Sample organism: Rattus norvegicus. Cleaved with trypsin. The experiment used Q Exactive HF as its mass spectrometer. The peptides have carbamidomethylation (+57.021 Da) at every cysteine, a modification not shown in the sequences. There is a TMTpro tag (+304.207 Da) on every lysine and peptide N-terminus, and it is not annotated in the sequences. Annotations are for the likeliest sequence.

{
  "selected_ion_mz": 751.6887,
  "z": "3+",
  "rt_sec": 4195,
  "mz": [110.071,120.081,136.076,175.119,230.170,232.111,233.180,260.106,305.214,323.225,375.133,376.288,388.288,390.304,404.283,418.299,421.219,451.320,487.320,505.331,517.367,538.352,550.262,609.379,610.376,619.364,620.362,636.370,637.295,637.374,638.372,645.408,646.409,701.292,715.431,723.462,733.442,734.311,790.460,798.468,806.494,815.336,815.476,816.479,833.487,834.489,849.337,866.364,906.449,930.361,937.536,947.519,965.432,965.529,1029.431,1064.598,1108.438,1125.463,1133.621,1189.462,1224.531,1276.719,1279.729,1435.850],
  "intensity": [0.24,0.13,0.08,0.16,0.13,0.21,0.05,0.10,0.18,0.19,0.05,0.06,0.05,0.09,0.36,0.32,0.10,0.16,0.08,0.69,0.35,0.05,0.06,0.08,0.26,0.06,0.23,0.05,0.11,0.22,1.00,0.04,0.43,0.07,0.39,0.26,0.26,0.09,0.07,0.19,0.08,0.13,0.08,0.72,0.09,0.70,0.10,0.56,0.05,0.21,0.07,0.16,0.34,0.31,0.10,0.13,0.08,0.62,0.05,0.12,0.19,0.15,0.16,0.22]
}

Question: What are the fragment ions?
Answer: 175.119 y1, 701.292 y5, 815.336 y6, 930.361 y7, 1029.431 y8, 1189.462 y9, 404.283 b1, 517.367 b2, 646.409 b3, 733.442 b4, 834.489 b5, 965.529 b6, 1064.598 b7, 421.219 y3-64, 550.262 y4-64, 637.295 y5-64, 866.364 y7-64, 965.432 y8-64, 1125.463 y9-64, 1224.531 y10-64, 715.431 b4-18, 816.479 b5-18, 947.519 b6-18, 376.288 a1, 806.494 a5, 937.536 a6, 375.133 int(CVD), 136.076 Y immonium, 305.214 intact tag

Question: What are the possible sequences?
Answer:
  VLESTMVCVDNSEYM[+15.9949]R: 0.99

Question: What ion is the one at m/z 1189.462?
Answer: mz=1189.462; ion=y9; description=the last 9 residues (CVDNSEYMR), charge 1+

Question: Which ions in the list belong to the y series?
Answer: y1, y5, y6, y7, y8 and y9.

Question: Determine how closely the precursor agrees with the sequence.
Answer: The deviation from the calculated m/z of 751.6889 is -0.2 ppm.